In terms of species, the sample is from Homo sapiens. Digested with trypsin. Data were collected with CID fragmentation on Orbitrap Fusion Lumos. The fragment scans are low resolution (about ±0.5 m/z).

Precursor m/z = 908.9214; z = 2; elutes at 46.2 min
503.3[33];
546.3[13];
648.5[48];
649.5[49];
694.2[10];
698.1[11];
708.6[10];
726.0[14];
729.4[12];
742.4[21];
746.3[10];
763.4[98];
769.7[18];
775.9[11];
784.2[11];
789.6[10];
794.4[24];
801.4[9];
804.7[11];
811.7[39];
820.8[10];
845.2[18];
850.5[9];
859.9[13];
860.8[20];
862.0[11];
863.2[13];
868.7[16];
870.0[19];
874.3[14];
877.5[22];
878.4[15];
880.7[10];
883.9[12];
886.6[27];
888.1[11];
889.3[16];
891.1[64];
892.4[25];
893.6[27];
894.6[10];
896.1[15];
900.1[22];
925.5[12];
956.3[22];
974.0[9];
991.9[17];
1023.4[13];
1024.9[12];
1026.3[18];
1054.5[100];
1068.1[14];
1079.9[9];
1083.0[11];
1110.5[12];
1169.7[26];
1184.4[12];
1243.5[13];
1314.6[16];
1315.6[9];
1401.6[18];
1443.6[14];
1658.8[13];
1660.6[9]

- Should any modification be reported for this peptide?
  Yes, it has a TMT 6/10/11-plex tag on the N-terminus.

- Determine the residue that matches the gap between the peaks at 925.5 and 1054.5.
  The gap equals 129.0 and corresponds to glutamate (E), which has a residue mass of 129.0.

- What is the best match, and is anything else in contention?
  [TMT6plex]-GESAGYMEPYEAQR
ID confidence: firm
Also possible: nothing close

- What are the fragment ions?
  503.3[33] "y(4) or b(3)";
546.3[13] "a(4)";
648.5[48] "unknown";
649.5[49] "unknown";
694.2[10] "unknown";
698.1[11] "unknown";
708.6[10] "unknown";
726.0[14] "unknown";
729.4[12] "unknown";
742.4[21] "unknown";
746.3[10] "unknown";
763.4[98] "y(6)";
769.7[18] "unknown";
775.9[11] "unknown";
784.2[11] "unknown";
789.6[10] "unknown";
794.4[24] "b(6)";
801.4[9] "unknown";
804.7[11] "unknown";
811.7[39] "unknown";
820.8[10] "unknown";
845.2[18] "unknown";
850.5[9] "unknown";
859.9[13] "unknown";
860.8[20] "unknown";
862.0[11] "unknown";
863.2[13] "unknown";
868.7[16] "unknown";
870.0[19] "unknown";
874.3[14] "unknown";
877.5[22] "unknown";
878.4[15] "unknown";
880.7[10] "unknown";
883.9[12] "unknown";
886.6[27] "unknown";
888.1[11] "unknown";
889.3[16] "unknown";
891.1[64] "unknown";
892.4[25] "y(7)";
893.6[27] "unknown";
894.6[10] "unknown";
896.1[15] "unknown";
900.1[22] "parent-H2O++";
925.5[12] "b(7)";
956.3[22] "unknown";
974.0[9] "unknown";
991.9[17] "unknown";
1023.4[13] "y(8)";
1024.9[12] "unknown";
1026.3[18] "unknown";
1054.5[100] "b(8)";
1068.1[14] "unknown";
1079.9[9] "unknown";
1083.0[11] "unknown";
1110.5[12] "unknown";
1169.7[26] "unknown";
1184.4[12] "unknown";
1243.5[13] "y(10)";
1314.6[16] "y(11) or b(10)";
1315.6[9] "unknown";
1401.6[18] "y(12)";
1443.6[14] "b(11)";
1658.8[13] "unknown";
1660.6[9] "unknown"

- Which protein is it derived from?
  SH2 domain-containing adapter protein B (SHB, Q15464), residues 263 to 276.

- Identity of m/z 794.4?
  m/z 794.4 is b(6): the first 6 residues (GESAGY), charge 1+.

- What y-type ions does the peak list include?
  y6, y7, y8, y10 and y12.